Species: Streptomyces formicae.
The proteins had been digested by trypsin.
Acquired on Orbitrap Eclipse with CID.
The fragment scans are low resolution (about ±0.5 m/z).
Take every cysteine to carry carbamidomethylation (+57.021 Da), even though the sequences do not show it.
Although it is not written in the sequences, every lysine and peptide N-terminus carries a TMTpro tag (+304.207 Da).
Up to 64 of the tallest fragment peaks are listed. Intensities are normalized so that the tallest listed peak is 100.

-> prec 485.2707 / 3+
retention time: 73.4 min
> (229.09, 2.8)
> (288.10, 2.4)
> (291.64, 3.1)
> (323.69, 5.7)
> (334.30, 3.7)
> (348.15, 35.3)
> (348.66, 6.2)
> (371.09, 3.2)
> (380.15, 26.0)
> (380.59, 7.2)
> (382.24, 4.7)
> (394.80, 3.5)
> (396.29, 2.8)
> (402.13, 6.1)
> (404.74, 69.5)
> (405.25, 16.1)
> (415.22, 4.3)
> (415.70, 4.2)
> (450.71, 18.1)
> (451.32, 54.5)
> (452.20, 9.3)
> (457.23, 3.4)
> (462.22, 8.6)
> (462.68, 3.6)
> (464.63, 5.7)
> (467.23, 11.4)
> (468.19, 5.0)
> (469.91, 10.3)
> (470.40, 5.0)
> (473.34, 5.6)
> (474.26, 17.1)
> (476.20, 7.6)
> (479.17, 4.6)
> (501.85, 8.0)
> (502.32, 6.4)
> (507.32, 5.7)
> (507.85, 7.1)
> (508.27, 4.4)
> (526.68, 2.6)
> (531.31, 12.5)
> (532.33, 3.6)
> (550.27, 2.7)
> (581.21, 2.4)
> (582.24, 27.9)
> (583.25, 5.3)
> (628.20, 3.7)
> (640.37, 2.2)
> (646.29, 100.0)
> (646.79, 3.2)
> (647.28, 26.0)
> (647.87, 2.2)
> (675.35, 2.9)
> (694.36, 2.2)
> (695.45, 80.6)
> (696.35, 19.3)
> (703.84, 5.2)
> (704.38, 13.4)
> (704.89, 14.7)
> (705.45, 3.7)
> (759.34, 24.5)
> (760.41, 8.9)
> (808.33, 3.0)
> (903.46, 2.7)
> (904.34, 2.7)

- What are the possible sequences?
  YNLLDENLR (very strong, 99%)

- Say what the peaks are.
  646.29: y5
695.45: b3
404.74: b4^2+
348.15: b3^2+
582.24: b2
380.15: y6^2+
759.34: y6
696.35: b3 iso1
531.31: y4
760.41: y6 iso1
462.22: b5^2+
402.13: y3
323.69: y5^2+
583.25: b2 iso1
532.33: y4 iso1
288.10: y2
640.37: b8^2+

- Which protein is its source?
  Putative secreted alkaline phosphatase (KY5_0421, A0A291Q135), residues 233 to 241.